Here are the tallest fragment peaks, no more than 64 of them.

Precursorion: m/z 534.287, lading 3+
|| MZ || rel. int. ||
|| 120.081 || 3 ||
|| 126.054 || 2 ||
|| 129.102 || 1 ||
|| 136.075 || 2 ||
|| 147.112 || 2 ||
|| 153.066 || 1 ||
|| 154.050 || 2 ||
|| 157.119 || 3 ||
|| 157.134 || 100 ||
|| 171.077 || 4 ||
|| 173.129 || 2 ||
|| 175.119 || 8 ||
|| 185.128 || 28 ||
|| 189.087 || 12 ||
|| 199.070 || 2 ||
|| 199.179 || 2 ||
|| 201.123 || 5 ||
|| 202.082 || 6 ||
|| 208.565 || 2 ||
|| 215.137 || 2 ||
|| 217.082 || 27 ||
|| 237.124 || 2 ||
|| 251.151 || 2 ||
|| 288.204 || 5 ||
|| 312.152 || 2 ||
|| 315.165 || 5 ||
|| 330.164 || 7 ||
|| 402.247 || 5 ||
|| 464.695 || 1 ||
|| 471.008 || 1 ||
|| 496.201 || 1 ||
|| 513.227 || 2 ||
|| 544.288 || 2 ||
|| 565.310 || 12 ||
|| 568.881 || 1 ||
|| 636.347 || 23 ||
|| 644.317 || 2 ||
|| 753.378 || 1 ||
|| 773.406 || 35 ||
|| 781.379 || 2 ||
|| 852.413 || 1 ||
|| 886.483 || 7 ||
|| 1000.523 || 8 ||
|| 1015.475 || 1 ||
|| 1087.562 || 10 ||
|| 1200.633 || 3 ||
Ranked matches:
1. ALSELSNLHAYNLR (99%)
PTMs: none
Elemental formula: C70H113N21O22
Monoisotopic mass: 1599.8369 Da
Share of listed intensity explained: 88%
Backbone bonds with an ion: 11 of 13
Source protein: Hemoglobin alpha, subunit D (HBAD, A0A674HCY7)
Protein positions: 79-92
Species: Taeniopygia guttata
Observed mass: 1599.839 Da
Identified fragments:
y1 175.119
y2 288.204
y3 402.247
y4 565.310
y5 636.347
y6 773.406
y7 886.483
y8 1000.523
y9 1087.562
y9++ 544.288
y10 1200.633
b2 185.128
a2 157.134
internal LS-CO 173.129
internal SE-CO 189.087
internal SE-H2O 199.070
internal LS 201.123
internal SN 202.082
internal SE 217.082
internal LH 251.151
internal LSN 315.165
internal LSE 330.164
imm. Y 136.075

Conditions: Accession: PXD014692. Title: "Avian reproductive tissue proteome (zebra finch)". Sample origin: Taeniopygia guttata. Sample conditions: run type: fraction series; extract: RIPA buffer protein extract, SDS-PAGE in-gel tryptic digest. Enzymatic digestion was performed using trypsin. Instrument: Q Exactive (fragmentation by HCD).